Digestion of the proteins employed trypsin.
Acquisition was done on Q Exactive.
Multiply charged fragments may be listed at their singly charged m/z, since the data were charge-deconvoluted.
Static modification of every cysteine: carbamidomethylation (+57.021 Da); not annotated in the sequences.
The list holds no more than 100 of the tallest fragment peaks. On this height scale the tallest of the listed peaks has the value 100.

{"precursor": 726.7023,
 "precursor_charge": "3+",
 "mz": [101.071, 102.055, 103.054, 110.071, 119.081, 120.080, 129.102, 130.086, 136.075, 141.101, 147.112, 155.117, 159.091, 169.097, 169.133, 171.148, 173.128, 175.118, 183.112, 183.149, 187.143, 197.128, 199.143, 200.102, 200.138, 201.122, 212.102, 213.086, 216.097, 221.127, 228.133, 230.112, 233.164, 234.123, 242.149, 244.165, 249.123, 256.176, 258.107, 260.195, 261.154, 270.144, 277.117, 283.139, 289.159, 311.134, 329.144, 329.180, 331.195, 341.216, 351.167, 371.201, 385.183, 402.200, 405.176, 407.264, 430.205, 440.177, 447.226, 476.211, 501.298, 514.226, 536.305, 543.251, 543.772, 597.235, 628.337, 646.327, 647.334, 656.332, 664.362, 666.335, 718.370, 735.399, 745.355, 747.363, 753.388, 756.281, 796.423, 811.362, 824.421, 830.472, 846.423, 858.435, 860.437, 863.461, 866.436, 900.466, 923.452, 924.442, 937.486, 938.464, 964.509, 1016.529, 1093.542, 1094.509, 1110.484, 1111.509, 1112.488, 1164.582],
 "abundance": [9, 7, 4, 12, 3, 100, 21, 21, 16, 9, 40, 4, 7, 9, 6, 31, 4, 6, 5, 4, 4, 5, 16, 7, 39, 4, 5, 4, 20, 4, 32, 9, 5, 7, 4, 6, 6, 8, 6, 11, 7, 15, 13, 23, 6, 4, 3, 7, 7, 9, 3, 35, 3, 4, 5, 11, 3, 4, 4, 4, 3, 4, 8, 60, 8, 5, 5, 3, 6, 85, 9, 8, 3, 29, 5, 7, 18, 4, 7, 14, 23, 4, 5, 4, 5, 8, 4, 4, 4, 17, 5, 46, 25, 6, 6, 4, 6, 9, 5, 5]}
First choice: RVN[Deamidated]GDLPANFETQAQEFIK (prob. 99%)
Elemental formula: C96H148N26O32; Calculated monoisotopic mass: 2177.0753 Da; Precursor mass error: +4.5 ppm; Explained intensity: 61%; Neutral mass: 2177.085 Da; Residues the ladder does not order: R1-V2, G4-D5
Annotation: b2-NH3^2 = 120.080, b6 = 656.332, b5 = 543.251, b9 = 938.464, y1 = 147.112, b3 = 371.201, y6 = 735.399, y8 = 964.509, int(PAN) = 283.139, b8 = 824.421, y1-H2O = 129.102, y1-NH3 = 130.086, b7 = 753.388, int(FE) = 277.117, y3 = 407.264, y2 = 260.195, y5 = 664.362, Imm-Q = 101.071, int(PA) = 169.097, int(PA-CO) = 141.101, int(TQ) = 230.112, y7 = 863.461, y4 = 536.305, b2 = 256.176, a8 = 796.423, int(QA) = 200.102, Imm-E = 102.055, y5-NH3 = 647.334, int(QE) = 258.107, int(FE-CO) = 249.123, y9 = 1093.542, int(QEF) = 405.176, a6 = 628.337, int(TQ-H2O) = 212.102, y7-NH3 = 846.423, int(AQEF) = 476.211, int(AQE-H2O) = 311.134, int(AQE) = 329.144, int(PANF) = 430.205, y6-NH3 = 718.370